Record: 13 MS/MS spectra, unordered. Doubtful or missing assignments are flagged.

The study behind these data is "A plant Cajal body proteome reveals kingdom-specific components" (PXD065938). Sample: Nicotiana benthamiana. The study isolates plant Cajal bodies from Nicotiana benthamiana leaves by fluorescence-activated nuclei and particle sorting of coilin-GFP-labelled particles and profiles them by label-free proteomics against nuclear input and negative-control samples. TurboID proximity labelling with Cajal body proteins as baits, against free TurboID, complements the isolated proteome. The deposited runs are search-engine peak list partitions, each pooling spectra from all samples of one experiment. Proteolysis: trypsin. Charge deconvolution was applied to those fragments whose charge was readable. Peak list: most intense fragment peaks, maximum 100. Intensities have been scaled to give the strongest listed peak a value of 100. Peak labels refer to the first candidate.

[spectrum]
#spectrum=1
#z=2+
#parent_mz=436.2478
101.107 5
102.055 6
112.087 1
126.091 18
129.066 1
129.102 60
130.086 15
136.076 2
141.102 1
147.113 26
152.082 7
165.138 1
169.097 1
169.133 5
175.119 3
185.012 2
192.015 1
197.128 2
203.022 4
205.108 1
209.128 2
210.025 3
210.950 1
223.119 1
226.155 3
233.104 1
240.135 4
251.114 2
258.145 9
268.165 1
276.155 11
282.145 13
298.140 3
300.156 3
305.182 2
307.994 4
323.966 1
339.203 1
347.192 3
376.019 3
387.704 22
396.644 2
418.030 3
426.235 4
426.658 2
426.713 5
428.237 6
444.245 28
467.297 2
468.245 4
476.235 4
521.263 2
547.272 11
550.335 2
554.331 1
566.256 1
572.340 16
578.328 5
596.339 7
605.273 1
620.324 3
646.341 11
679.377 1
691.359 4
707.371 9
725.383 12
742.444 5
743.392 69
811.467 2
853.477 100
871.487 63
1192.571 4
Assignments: 147.113 y1, 276.155 y2, 347.192 y3, 646.341 y5, 743.392 y6, 226.155 b2, 596.339 b5, 725.383 b6, 129.102 y1-H2O, 130.086 y1-NH3, 258.145 y2-H2O, 209.128 b2-NH3, 578.328 b5-H2O, 707.371 b6-H2O, 101.107 a1, 871.487 p, 468.245 int. PEK(ac)A, 102.055 E immonium, 126.091 K(ac)-NH3 immonium
Interpretation: KPEK(ac)AEK [0.50]; or KPEQLEK [0.40]
Another sequence also explains some of the peaks.

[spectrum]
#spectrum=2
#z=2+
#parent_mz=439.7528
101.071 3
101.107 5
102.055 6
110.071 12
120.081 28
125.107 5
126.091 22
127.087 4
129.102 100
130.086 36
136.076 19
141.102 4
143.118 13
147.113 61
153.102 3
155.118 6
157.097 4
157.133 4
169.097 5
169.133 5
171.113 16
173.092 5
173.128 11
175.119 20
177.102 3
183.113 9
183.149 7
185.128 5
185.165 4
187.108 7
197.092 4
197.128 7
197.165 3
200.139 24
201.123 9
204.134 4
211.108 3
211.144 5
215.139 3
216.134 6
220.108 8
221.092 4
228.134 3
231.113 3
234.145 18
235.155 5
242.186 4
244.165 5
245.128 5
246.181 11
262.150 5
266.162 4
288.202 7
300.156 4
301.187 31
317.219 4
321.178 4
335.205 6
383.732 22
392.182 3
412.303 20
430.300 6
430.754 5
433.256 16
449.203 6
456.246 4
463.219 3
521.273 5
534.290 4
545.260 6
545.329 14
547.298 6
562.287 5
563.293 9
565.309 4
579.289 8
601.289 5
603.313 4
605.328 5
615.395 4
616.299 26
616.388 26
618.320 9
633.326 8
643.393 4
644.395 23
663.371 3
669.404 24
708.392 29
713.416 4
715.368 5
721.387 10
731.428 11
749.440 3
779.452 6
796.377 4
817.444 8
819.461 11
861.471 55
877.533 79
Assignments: 147.113 y1, 246.181 y2, 317.219 y3, 430.300 y4, 545.329 y5, 708.392 y6, 171.113 b1, 449.203 b3, 562.287 b4, 633.326 b5, 129.102 y1-H2O, 130.086 y1-NH3, 545.260 b4-NH3, 616.299 b5-NH3, 715.368 b6-NH3, 143.118 a1, 534.290 a4, 605.328 a5, 300.156 int. DIA, 392.182 int. YDI, 463.219 int. YDIA, 101.107 K immonium, 136.076 Y immonium
Interpretation: (ac)-KYDIAVK [0.90]
Error: +0.1 ppm

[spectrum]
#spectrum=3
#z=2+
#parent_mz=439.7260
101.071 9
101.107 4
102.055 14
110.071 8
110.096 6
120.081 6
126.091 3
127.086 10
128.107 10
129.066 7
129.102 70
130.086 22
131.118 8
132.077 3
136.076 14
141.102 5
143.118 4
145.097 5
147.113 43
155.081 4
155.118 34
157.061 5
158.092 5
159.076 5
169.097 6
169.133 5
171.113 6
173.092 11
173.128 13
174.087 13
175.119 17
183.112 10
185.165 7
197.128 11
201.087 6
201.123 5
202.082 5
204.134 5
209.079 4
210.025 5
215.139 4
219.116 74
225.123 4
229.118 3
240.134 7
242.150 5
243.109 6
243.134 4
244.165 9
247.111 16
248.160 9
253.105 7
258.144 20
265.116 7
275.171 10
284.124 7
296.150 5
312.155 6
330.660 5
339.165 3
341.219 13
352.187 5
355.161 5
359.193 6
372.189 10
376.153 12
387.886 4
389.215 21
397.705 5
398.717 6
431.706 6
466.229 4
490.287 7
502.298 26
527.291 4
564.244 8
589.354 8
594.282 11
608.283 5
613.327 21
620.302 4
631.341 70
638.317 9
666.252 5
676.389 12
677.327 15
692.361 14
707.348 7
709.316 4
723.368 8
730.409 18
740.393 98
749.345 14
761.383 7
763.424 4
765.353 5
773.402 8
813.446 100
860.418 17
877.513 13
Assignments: 147.113 y1, 275.171 y2, 389.215 y3, 502.298 y4, 631.341 y5, 730.409 y6, 247.111 b2, 376.153 b3, 129.102 y1-H2O, 130.086 y1-NH3, 258.144 y2-NH3, 372.189 y3-NH3, 613.327 y5-H2O, 183.112 b2-CH4SO, 312.155 b3-CH4SO, 219.116 a2, 101.071 Q immonium, 101.107 K immonium, 102.055 E immonium
Interpretation: M(ox)VEINQK at M+1 [0.99]

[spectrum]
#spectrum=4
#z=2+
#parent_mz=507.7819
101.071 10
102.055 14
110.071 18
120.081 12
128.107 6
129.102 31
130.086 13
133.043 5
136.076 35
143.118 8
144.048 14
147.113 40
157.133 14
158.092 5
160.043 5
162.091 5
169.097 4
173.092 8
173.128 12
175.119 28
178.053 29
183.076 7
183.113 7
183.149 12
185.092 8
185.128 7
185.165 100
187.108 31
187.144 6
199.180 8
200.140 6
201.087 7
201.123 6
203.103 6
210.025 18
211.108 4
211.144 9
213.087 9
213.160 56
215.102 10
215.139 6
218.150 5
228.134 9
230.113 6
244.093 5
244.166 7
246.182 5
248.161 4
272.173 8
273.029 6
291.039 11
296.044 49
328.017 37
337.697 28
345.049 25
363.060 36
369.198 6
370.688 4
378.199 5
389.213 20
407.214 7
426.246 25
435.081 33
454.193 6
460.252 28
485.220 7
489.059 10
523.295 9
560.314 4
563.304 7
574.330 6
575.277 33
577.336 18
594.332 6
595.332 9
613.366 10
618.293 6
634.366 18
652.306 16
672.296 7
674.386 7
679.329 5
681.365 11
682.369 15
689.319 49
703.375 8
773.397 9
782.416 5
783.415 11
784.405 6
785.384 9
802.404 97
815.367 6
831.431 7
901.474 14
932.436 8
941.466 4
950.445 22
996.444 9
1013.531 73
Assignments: 147.113 y1, 218.150 y2, 389.213 y4, 460.252 y5, 575.277 y6, 689.319 y7, 802.404 y8, 901.474 y9, 213.160 b2, 129.102 y1-H2O, 130.086 y1-NH3, 200.140 y2-H2O, 201.123 y2-NH3, 672.296 y7-NH3, 785.384 y8-NH3, 185.165 a2, 244.093 int. N(deam)AG
Interpretation: IVLNN(deam)AGNAK [0.98]
Error: -1.3 ppm

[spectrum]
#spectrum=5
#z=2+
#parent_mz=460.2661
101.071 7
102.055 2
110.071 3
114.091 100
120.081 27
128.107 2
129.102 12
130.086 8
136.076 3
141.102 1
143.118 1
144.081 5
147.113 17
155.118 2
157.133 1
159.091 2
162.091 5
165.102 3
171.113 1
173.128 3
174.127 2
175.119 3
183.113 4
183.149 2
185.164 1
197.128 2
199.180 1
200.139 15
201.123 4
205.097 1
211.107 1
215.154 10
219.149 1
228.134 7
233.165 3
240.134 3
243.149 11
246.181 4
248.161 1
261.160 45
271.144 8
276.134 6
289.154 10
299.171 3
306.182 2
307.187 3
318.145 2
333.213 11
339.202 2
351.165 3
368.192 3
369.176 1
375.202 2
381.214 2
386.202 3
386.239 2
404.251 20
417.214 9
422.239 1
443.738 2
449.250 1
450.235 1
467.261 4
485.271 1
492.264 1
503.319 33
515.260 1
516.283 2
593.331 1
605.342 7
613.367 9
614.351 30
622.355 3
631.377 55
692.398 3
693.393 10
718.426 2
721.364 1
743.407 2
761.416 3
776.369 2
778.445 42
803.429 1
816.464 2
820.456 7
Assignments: 147.113 y1, 246.181 y2, 333.213 y3, 404.251 y4, 503.319 y5, 631.377 y6, 778.445 y7, 289.154 b2, 417.214 b3, 516.283 b4, 129.102 y1-H2O, 130.086 y1-NH3, 386.239 y4-H2O, 613.367 y6-H2O, 614.351 y6-NH3, 307.187 y6-H2O²⁺, 761.416 y7-NH3, 381.214 y7-NH3²⁺, 271.144 b2-H2O, 114.091 a1, 261.160 a2, 143.118 int. VA-CO, 171.113 int. VA, 200.139 int. QV-CO, 228.134 int. QV, 276.134 int. FQ, 299.171 int. QVA, 375.202 int. FQV, 386.202 int. QVAS, 101.071 Q immonium, 120.081 F immonium
Interpretation: (ac)-VFQVASVK [0.75]; or something unlisted [0.25]

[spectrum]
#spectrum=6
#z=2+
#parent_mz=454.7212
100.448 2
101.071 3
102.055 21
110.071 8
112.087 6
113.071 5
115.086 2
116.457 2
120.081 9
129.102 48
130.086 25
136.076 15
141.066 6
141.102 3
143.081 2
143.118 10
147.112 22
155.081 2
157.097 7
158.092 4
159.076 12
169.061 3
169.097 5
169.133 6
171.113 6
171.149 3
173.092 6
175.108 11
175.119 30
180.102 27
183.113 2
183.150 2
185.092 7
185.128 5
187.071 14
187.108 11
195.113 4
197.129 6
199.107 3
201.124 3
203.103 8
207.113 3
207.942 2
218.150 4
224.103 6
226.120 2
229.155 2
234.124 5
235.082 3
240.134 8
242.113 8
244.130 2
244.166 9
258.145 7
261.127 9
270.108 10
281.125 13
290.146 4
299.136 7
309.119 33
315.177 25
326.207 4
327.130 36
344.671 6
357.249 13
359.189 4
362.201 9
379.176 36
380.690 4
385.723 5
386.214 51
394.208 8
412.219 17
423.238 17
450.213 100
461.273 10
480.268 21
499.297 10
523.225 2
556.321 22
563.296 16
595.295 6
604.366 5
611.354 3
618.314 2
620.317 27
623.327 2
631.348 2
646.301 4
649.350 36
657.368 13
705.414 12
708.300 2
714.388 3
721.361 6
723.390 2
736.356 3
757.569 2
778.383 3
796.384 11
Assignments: 175.119 y1, 379.176 y3, 450.213 y4, 563.296 y5, 620.317 y6, 721.361 y7, 778.383 y8, 187.071 b2, 158.092 y1-NH3, 315.177 y3-CH4SO, 386.214 y4-CH4SO, 499.297 y5-CH4SO, 556.321 y6-CH4SO, 657.368 y7-CH4SO, 714.388 y8-CH4SO, 380.690 y8-H2O²⁺, 169.061 b2-H2O, 270.108 b3-H2O, 327.130 b4-H2O, 102.055 a1, 159.076 a2, 112.087 R-NH3 immonium
Interpretation: EGTGLAGM(ox)R at M+1 [0.99]

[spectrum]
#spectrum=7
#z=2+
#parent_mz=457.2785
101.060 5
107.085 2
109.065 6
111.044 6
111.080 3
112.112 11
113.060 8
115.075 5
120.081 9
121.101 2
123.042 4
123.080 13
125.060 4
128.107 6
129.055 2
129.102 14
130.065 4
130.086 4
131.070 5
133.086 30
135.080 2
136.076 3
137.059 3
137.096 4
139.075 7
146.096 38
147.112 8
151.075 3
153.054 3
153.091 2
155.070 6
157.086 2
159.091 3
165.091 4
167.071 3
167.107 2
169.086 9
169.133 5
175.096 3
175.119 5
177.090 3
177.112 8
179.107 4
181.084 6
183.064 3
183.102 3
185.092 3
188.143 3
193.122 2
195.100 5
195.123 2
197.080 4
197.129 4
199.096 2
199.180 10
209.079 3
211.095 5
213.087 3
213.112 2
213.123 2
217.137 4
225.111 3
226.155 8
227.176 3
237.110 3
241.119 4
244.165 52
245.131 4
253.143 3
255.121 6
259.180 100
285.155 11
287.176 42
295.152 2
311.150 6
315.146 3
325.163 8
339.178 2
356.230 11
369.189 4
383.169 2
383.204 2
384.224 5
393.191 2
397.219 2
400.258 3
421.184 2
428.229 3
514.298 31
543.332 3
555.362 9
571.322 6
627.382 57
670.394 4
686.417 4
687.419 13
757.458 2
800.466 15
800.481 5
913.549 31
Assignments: none
Interpretation: no reliable match

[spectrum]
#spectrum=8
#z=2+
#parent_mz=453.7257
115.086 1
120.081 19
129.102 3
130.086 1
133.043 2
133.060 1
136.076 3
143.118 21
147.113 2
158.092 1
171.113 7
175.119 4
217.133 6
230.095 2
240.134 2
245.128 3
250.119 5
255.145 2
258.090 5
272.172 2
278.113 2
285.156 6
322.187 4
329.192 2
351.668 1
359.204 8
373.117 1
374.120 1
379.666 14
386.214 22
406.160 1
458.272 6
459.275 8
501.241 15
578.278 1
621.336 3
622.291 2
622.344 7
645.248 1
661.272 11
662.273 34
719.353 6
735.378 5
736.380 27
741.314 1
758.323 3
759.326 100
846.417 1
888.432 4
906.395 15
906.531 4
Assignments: none
Interpretation: unassigned

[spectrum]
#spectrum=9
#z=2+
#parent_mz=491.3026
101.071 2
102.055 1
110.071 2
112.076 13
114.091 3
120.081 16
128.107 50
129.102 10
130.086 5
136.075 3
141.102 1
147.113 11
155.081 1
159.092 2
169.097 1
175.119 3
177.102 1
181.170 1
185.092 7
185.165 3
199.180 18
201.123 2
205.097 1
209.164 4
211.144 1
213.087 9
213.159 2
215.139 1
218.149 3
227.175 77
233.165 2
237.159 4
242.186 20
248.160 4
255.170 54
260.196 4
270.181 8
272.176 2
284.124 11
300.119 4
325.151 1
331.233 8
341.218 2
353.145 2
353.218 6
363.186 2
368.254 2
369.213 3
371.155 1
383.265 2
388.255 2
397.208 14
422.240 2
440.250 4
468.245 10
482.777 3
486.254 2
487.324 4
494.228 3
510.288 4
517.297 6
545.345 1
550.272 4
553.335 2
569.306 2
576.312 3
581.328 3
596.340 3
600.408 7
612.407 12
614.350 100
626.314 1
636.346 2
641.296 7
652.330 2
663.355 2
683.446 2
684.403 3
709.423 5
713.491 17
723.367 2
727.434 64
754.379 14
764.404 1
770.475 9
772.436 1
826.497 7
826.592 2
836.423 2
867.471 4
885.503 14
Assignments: 147.113 y1, 218.149 y2, 331.233 y3, 517.297 y5, 614.350 y6, 727.434 y7, 826.497 y8, 255.170 b2, 368.254 b3, 129.102 y1-H2O, 130.086 y1-NH3, 201.123 y2-NH3, 596.340 y6-H2O, 709.423 y7-H2O, 237.159 b2-H2O, 128.107 a1, 227.175 a2, 155.081 int. PG, 185.165 int. VL-CO, 211.144 int. LP, 213.159 int. VL, 284.124 int. PGE, 397.208 int. LPGE, 468.245 int. PGELA, 102.055 E immonium
Interpretation: (ac)-LVLPGELAK [0.80]; or something unlisted [0.20]

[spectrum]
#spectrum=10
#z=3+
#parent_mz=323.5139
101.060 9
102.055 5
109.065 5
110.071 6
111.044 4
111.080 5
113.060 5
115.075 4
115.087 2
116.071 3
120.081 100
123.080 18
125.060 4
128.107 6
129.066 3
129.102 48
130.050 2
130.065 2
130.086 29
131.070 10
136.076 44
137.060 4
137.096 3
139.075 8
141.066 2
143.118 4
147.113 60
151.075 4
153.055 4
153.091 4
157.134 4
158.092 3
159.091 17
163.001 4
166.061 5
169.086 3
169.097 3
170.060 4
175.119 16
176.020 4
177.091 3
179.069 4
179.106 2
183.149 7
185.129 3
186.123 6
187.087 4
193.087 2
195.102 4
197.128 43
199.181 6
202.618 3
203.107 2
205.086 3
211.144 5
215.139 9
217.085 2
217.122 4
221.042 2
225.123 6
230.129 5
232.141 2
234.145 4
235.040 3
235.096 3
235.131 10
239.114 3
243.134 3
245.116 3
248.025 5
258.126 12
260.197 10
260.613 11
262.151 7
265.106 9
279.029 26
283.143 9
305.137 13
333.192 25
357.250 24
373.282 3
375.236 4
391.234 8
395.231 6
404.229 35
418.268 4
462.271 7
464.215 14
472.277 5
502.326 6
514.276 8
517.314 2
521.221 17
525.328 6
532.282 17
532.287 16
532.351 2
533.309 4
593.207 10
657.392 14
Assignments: 147.113 y1, 260.197 y2, 357.250 y3, 472.277 y4, 657.392 y6, 129.102 y1-H2O, 130.086 y1-NH3, 283.143 a2, 464.215 int. YGKD, 120.081 F immonium, 136.076 Y immonium
Interpretation: FYGKDPLK at M+1 [0.99]

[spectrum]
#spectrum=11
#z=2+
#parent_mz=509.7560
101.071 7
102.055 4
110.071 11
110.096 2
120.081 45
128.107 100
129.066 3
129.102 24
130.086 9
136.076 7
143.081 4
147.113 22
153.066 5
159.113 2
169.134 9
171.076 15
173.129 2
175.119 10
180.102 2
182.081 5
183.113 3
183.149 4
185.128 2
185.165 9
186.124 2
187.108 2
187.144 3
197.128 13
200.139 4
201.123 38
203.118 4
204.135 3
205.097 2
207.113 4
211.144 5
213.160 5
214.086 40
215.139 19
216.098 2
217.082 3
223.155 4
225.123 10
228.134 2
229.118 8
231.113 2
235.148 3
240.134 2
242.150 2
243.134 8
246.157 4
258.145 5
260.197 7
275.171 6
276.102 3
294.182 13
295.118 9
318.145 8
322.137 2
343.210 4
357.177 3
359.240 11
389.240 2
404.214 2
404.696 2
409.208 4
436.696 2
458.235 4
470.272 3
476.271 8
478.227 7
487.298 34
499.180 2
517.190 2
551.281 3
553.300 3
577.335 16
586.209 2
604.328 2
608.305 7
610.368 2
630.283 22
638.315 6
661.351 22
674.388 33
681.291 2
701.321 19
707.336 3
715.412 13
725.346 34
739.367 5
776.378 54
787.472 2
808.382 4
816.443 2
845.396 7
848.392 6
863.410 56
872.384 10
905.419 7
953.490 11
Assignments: 147.113 y1, 260.197 y2, 389.240 y3, 476.271 y4, 604.328 y5, 661.351 y6, 776.378 y7, 863.410 y8, 243.134 b2, 129.102 y1-H2O, 130.086 y1-NH3, 845.396 y8-H2O, 225.123 b2-H2O, 128.107 a1, 215.139 a2, 101.071 Q immonium, 102.055 E immonium
Interpretation: (ac)-LSDGQSELK [0.80]; or something unlisted [0.20]

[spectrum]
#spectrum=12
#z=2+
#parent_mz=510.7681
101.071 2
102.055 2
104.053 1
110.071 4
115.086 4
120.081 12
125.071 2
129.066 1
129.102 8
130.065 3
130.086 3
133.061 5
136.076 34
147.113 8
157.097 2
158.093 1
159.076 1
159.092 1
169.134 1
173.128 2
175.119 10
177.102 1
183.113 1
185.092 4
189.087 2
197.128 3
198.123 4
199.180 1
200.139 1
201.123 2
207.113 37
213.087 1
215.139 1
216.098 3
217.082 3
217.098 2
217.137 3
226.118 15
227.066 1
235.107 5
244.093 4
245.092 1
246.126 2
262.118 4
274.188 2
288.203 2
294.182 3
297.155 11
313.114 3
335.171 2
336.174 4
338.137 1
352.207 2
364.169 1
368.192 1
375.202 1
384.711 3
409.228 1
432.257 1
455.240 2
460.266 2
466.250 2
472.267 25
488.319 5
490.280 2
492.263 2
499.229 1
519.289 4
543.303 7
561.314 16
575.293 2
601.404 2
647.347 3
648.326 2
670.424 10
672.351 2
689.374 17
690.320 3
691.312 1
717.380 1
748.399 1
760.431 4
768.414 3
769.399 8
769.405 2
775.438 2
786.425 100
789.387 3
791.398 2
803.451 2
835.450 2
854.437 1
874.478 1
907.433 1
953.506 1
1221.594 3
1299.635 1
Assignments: 175.119 y1, 288.203 y2, 490.280 y3, 561.314 y4, 689.374 y5, 786.425 y6, 235.107 b2, 158.093 y1-NH3, 472.267 y3-H2O, 543.303 y4-H2O, 672.351 y5-NH3, 769.399 y6-NH3, 217.098 b2-H2O, 207.113 a2, 198.123 int. PQ-CO, 226.118 int. PQ, 297.155 int. PQA, 499.229 int. PQAW(ox), 101.071 Q immonium, 136.076 Y immonium, 159.092 W immonium
Interpretation: AYPQAW(ox)IR [0.90]
Error: +2.7 ppm

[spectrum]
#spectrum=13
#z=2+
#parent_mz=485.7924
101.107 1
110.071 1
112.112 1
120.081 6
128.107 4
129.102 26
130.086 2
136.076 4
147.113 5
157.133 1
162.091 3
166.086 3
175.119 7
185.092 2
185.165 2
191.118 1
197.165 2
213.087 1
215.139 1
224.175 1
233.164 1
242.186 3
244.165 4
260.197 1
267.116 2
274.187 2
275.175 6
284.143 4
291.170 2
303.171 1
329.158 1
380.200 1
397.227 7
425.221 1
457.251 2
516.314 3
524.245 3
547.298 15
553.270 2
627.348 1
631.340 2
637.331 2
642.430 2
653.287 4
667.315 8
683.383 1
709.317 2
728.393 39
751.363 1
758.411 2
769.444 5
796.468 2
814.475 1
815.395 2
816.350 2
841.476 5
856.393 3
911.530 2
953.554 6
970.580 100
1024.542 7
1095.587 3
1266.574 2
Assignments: 175.119 y1, 274.187 y2, 516.314 y4, 631.340 y5, 728.393 y6, 841.476 y7, 242.186 b2, 224.175 b2-H2O, 275.175 b5-H2O²⁺, 101.107 a1
Interpretation: KLPDIEVR at M+1 [0.99]